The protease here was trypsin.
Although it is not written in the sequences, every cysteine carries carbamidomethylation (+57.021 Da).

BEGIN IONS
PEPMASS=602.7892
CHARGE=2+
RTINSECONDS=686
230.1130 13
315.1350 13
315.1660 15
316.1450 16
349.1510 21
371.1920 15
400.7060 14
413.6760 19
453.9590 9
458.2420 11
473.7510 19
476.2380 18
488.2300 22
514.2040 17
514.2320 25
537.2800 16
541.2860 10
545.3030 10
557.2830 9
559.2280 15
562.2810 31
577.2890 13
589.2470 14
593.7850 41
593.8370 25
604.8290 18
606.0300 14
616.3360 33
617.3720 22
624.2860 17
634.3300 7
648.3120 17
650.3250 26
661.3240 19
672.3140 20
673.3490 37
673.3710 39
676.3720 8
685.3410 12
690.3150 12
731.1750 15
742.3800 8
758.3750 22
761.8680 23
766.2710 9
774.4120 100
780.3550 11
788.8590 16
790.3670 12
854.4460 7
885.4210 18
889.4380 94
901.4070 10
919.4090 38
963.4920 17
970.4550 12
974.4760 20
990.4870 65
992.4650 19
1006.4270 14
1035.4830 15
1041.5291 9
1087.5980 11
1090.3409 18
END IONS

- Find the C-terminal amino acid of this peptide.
  Arginine, i.e. R.

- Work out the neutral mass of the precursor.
  The m/z less the proton mass (1.00728), all multiplied by 2, is 1203.564 Da.

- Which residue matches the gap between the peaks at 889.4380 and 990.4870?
  Between the peaks lies a gap of 101.0490, matching threonine (T), for which the residue mass is 101.0477.

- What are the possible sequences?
  DVTDTGALQER (secure, 99%)

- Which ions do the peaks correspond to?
  230.11,internal TGA
371.19,internal LQE
545.30,y4
589.25,b6
593.79,prec-18^2
616.34,y5
673.37,y6
774.41,y7
889.44,y8
990.49,y9

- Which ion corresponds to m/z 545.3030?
  The peak at m/z 545.3030 is the ion y4, which here means the last 4 residues (LQER), charge 1+.

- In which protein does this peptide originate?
  Histone-lysine N-methyltransferase, H3 lysine-9 specific SUVH6-like isoform X1 (LOC104233835, A0A1U7X7C6, Nicotiana sylvestris), residues 282 to 292; it is shared, with other genes numbering 1.

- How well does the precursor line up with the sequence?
  Error in ppm: -7.7 (calculated m/z 602.7938).